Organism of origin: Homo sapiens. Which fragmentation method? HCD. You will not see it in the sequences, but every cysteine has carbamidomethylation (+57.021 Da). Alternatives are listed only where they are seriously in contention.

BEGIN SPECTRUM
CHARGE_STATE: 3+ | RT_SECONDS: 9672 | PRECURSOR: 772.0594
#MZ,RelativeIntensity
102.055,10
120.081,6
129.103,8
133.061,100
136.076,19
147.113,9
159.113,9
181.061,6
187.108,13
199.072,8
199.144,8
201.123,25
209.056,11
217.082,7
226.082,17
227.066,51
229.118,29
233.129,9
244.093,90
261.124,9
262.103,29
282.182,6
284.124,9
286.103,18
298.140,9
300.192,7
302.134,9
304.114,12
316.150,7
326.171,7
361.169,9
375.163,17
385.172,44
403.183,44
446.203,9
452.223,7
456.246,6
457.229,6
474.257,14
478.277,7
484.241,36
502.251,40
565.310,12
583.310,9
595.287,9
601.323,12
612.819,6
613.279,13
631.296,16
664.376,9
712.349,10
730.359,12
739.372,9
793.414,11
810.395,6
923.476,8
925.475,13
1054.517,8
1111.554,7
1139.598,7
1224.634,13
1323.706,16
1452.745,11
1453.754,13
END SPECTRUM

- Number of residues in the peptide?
  Number of residues: 21.

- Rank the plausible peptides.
  VSDTVVEPYNATLSVHQLVEN, confident

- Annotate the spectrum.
  y1 = 133.06; y2 = 262.10; y3 = 361.17; y4 = 474.26; y6 = 739.37; y8 = 925.48; y10 = 1139.60; b2 = 187.11; b3 = 302.13; b4 = 403.18; b5 = 502.25; b6 = 601.32; b7 = 730.36; y2-H2O = 244.09; y4-H2O = 456.25; y4-NH3 = 457.23; b3-H2O = 284.12; b4-H2O = 385.17; b5-H2O = 484.24; b6-H2O = 583.31; b7-H2O = 712.35; a2 = 159.11; int. DT-H2O = 199.07; int. VV = 199.14; int. TV = 201.12; int. DT = 217.08; int. VE = 229.12; int. PY-CO = 233.13; int. PY = 261.12; int. TVV-H2O = 282.18; int. SDT-H2O = 286.10; int. DTV-H2O = 298.14; int. TVV = 300.19; int. SDT = 304.11; int. DTV = 316.15; int. VEP = 326.17; int. PYNA = 446.20; int. SVHQ = 452.22; int. VHQL = 478.28; E immonium = 102.06; Y immonium = 136.08

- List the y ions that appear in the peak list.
  y1, y2, y3, y4, y6, y8 and y10.

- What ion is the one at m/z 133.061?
  The annotation at m/z 133.061 is y1, which stands for the last residue (N), charge 1+.

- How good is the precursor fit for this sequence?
  Error in ppm: +3.2 (calculated m/z 772.0569).

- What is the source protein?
  Tubulin beta-4A chain (TUBB4A, P04350), residues 175 to 195; number of other genes with the same peptide: 5.